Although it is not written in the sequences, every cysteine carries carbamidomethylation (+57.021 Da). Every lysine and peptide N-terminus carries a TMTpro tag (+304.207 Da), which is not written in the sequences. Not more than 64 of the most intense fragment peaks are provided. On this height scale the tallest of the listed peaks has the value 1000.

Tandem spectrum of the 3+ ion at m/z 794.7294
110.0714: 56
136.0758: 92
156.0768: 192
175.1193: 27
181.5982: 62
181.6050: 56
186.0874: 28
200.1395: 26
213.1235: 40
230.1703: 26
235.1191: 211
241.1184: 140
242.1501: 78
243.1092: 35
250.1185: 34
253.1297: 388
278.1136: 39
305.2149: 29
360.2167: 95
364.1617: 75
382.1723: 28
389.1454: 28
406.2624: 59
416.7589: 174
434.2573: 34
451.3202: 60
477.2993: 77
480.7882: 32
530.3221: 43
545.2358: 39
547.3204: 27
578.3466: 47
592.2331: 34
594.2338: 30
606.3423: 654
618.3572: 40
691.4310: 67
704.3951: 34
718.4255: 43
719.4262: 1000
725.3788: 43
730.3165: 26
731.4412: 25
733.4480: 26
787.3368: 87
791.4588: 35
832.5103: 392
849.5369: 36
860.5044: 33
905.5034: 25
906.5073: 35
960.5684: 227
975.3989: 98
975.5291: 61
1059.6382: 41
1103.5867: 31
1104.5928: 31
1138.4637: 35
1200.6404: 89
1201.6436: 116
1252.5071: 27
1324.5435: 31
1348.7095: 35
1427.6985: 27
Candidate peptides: {"TAELLQVANYGMGGQYEPH": 0.99}
Mods: only the fixed ones; Formula: C99[13C]7H161N25[15N]2O33S; Theoretical neutral mass: 2381.1646 Da; Mass error: +0.7 ppm; Intensity explained: 71%; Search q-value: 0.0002; From protein: Prolyl 4-hydroxylase subunit alpha-2 (P4ha2, Q60716); Residues: 414-432; Organism: Mus musculus; Order taken from the database: G11-M12, G14-Q15
Identified fragments: 110.0714 (imm. H), 136.0758 (imm. Y), 156.0768 (y1), 186.0874 (int AN), 235.1191 (y2-18), 242.1501 (int LQ), 243.1092 (int GGQ), 250.1185 (int NY-28), 253.1297 (y2), 278.1136 (int NY), 305.2149 (tag ion), 364.1617 (y3-18), 382.1723 (y3), 406.2624 (b1), 477.2993 (b2), 545.2358 (y4), 578.3466 (a3), 606.3423 (b3), 691.4310 (a4), 719.4262 (b4), 730.3165 (y6), 787.3368 (y7), 832.5103 (b5), 960.5684 (b6), 975.3989 (y9), 1059.6382 (b7), 1138.4637 (y10), 1252.5071 (y11)

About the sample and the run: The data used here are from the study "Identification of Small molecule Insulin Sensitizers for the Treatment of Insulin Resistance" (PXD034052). Sample organism: Mus musculus. Conditions of this sample: multiplex: pooled TMTpro-16plex channels of mixed experimental conditions. Proteolysis was carried out with trypsin. MS2 spectra: HCD, acquired on Orbitrap Eclipse.